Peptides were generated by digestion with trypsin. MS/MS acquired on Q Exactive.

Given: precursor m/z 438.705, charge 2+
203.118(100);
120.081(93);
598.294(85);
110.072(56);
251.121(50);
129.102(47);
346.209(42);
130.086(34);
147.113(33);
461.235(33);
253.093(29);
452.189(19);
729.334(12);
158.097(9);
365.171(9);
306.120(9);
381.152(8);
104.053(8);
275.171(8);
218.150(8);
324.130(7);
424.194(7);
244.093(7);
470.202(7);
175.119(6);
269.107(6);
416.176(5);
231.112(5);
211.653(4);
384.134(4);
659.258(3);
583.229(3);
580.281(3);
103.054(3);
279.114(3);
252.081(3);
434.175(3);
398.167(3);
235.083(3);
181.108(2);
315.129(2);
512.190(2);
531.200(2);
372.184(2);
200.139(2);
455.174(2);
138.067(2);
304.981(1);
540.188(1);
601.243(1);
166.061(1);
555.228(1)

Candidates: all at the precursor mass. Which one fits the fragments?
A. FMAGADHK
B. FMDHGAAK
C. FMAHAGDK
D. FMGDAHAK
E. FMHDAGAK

Selected: E, FMHDAGAK. Matched b and y fragment ions: 5 for A, 9 for B, 5 for C, 7 for D and 12 for E.

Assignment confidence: very strong, 99%
Peak assignments: 120.081: F immonium, 598.294: y(6), 110.072: H immonium, 251.121: a(2), 129.102: y(1)-H2O, 346.209: y(4), 130.086: y(1)-NH3, 147.113: y(1), 461.235: y(5), 253.093: int HD, 729.334: y(7), 365.171: y(7)²⁺, 381.152: int HDAG, 104.053: M immonium, 275.171: y(3), 218.150: y(2), 324.130: int HDA, 244.093: int DAG, 269.107: int MH, 416.176: b(3), 384.134: int MHD, 659.258: b(6), 580.281: y(6)-H2O, 279.114: b(2), 398.167: b(3)-H2O, 315.129: int DAGA, 531.200: b(4), 200.139: y(2)-H2O, 455.174: int MHDA